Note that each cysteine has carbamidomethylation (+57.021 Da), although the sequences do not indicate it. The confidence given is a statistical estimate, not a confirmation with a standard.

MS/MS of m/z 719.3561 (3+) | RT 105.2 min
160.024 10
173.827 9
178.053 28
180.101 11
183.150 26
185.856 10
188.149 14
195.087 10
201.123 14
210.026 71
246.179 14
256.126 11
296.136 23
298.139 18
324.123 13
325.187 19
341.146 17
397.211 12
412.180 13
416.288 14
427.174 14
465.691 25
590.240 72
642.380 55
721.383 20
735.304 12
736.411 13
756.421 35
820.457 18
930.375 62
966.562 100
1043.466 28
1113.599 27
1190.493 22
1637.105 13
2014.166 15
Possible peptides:
#1 TGHMYPQDIM[Oxidation]PLNPEAVVK (prob. 99%)
Theoretical neutral mass: 2155.0442 Da
Precursor error: +1.1 ppm
Explained intensity: 64%
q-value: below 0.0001
Protein: Mitochondrial ribosomal protein S18 (LtaPh_3623400, A0A640KWC9)
Position in protein: 144-162
Organism: Leishmania tarentolae
Precursor neutral mass: 2155.046 Da
Assignments: y2 246.179, y4 416.288, y6 642.380, y7 756.421, y9 966.562, y10 1113.599, b3 296.136, b4 427.174, b5 590.240, b8 930.375, b8(2+) 465.691, b9 1043.466, b10 1190.493, GH internal 195.087, PEA internal 298.139, PLN internal 325.187, PQD internal 341.146, NPEA internal 412.180

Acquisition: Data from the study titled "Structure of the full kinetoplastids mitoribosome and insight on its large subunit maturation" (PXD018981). Species listed for the study: Leishmania tarentolae and Trypanosoma cruzi cruzi. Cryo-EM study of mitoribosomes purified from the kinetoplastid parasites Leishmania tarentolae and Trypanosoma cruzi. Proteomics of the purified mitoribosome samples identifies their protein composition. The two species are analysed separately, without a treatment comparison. The peptides come from proteins digested with trypsin. Instrument | Q Exactive.